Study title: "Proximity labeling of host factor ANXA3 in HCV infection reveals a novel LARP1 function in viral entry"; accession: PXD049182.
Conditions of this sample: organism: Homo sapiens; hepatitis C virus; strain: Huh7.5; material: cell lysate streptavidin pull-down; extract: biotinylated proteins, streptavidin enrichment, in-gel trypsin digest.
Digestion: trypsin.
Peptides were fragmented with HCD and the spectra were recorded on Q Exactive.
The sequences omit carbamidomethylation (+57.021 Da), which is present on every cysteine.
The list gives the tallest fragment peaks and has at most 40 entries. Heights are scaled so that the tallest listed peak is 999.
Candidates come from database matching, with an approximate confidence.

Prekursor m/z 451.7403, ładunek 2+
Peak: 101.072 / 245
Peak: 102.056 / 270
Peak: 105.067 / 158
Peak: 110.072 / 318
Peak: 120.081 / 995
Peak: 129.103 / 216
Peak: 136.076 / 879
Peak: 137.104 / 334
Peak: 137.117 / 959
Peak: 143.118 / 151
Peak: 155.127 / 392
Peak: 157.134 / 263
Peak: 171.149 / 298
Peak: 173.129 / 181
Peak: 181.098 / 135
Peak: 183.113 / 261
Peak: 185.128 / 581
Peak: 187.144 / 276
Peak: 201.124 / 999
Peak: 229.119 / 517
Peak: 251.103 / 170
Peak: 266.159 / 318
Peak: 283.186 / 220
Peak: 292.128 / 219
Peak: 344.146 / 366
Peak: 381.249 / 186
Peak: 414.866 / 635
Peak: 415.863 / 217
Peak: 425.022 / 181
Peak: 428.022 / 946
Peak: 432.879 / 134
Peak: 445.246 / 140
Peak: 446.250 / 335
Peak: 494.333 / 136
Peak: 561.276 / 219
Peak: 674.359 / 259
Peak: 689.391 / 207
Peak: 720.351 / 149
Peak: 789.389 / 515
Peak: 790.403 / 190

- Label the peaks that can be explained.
  155.127: y1, 283.186: y2, 446.250: y3, 561.276: y4, 674.359: y5, 789.389: y6, 229.119: b2, 137.117: y1-H2O, 266.159: y2-NH3, 201.124: a2, 344.146: internal-DID, 101.072: imm. Q, 136.076: imm. Y

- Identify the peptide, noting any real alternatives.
  IDIDYQK[Label:13C(6)15N(2)]
Match confidence: near certain, 99%

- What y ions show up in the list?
  y1, y2, y3, y4, y5 and y6.

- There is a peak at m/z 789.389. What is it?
  The ion observed at m/z 789.389 is y6. It represents the last 6 residues (DIDYQK), charge 1+.

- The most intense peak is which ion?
  The ion a2 accounts for m/z 201.124: the first 2 residues (ID), charge 1+, minus CO.